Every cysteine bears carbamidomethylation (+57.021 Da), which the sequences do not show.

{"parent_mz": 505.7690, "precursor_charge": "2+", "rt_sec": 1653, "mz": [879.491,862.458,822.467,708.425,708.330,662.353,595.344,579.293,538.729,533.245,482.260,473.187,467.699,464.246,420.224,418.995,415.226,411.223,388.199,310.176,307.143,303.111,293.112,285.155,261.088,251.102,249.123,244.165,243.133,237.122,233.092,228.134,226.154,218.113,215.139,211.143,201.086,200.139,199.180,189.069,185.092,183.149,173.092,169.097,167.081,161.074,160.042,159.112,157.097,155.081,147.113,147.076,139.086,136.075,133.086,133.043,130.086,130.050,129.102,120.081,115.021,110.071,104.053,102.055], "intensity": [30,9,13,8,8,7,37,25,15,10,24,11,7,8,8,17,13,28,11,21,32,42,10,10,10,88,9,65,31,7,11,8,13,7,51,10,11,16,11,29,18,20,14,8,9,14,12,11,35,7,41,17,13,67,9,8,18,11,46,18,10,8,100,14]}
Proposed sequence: MGNILATYK
P(correct): 99%
Modifications: none; Elemental formula: C45H75N11O13S; Calculated mass: 1009.5267 Da; Precursor mass error: -3.2 ppm; Intensity explained: 42%; Backbone bonds with an ion: 8 of 8; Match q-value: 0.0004; Observed mass: 1009.523 Da; Termini: one end was not made by the enzyme; Stretches of unproven order: none
Marked peaks: 104.053 (imm. M); 136.075 (imm. Y); 129.102 (y1-H2O); 303.111 (b3); 147.113 (y1); 595.344 (y5); 879.491 (y8); 189.069 (b2); 411.223 (y3); 482.260 (y4); 310.176 (y2); 130.086 (y1-NH3); 161.074 (a2); 822.467 (y7); 285.155 (internal GNI); 862.458 (y8-NH3); 464.246 (y4-H2O); 708.425 (y6)

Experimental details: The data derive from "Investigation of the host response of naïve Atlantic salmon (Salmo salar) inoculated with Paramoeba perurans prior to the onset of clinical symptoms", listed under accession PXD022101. Sample origin: Salmo salar. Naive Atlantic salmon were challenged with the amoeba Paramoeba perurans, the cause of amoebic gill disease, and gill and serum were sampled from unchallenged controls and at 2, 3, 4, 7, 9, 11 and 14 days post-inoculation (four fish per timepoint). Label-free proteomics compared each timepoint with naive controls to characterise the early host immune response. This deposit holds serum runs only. Sample details: material: blood serum. Protein cleavage by trypsin. Recorded with HCD fragmentation (instrument: Q Exactive).